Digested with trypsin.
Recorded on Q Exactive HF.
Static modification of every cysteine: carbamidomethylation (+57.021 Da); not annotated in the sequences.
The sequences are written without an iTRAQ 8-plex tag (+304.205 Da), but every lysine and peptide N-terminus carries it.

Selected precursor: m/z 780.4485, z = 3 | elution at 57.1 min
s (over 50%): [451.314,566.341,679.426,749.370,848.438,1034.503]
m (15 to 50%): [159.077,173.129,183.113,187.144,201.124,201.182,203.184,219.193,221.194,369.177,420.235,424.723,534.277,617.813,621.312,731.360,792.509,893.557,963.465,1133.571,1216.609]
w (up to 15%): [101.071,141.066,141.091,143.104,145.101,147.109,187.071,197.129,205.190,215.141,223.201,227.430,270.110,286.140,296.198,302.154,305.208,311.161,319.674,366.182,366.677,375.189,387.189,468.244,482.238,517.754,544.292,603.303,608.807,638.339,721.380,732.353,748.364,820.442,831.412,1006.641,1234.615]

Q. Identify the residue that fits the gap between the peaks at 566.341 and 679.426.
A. Gap 113.085: leucine or isoleucine (L/I), residue mass 113.084.

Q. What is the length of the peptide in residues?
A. Residues: 16.

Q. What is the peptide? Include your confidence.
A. DNSQVN(+0.98)AVTVLTLLDK
Confidence: 0.99

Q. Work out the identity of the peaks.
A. 451.314 y(1); 566.341 y(2); 679.426 y(3); 792.509 y(4); 893.557 y(5); 1006.641 y(6); 420.235 b(1); 534.277 b(2); 621.312 b(3); 749.370 b(4); 848.438 b(5); 963.465 b(6); 1034.503 b(7); 1133.571 b(8); 1234.615 b(9); 603.303 b(3)-H2O; 731.360 b(4)-H2O; 831.412 b(5)-NH3; 1216.609 b(9)-H2O; 721.380 a(4); 820.442 a(5); 159.077 N(+0.98)A-CO internal; 173.129 VT-CO internal; 183.113 VT-H2O internal; 187.071 N(+0.98)A internal; 201.124 VT internal; 286.140 VN(+0.98)A internal; 101.071 immonium Q

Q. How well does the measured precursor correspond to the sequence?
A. The mass error is +1.3 ppm, as the calculated m/z is 780.4474.

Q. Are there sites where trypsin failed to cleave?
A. None were missed.

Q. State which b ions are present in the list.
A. b1, b2, b3, b4, b5, b6, b7, b8 and b9.